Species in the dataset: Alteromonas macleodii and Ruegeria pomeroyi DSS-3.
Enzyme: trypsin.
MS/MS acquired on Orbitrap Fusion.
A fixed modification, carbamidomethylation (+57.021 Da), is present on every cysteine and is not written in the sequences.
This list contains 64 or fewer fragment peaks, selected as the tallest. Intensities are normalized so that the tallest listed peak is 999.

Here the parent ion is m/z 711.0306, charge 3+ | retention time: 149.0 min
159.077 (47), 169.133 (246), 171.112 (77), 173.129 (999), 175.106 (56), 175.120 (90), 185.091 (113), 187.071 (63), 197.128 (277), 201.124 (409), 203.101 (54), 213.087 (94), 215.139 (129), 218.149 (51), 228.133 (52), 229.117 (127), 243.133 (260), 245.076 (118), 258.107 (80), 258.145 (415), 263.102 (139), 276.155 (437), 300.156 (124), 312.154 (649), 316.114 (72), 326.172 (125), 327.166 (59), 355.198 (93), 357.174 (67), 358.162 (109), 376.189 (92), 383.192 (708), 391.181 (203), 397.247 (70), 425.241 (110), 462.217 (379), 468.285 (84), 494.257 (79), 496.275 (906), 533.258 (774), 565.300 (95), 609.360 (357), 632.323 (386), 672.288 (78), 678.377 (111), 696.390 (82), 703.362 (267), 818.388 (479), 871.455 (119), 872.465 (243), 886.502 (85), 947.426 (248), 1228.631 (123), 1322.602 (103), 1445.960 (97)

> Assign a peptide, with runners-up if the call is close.
SLPVDAIIFDLEDAVAADEK
How sure: 99%

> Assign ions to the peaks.
int(DA-CO) = 159.08 | int(PV-CO) = 169.13 | int(AV) = 171.11 | a2 = 173.13 | int(DA) = 187.07 | int(PV) = 197.13 | b2 = 201.12 | int(LE-CO) = 215.14 | int(DL) = 229.12 | int(LE) = 243.13 | int(ED) = 245.08 | int(AAD) = 258.11 | y2-H2O = 258.15 | int(FD) = 263.10 | y2 = 276.16 | int(DAI) = 300.16 | int(PVD) = 312.15 | int(EDA) = 316.11 | int(DAVA) = 357.17 | int(DLE) = 358.16 | int(PVDA) = 383.19 | y3 = 391.18 | b4 = 397.25 | int(LPVD) = 425.24 | y4 = 462.22 | b5-H2O = 494.26 | int(PVDAI) = 496.28 | y5 = 533.26 | b6-H2O = 565.30 | int(PVDAII) = 609.36 | y6 = 632.32 | b7-H2O = 678.38 | b7 = 696.39 | y7 = 703.36 | y8 = 818.39 | y9 = 947.43 | y12 = 1322.60

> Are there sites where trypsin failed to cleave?
Zero missed sites.

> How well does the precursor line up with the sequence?
The m/z should be 711.0317 in theory, so the error is -1.5 ppm.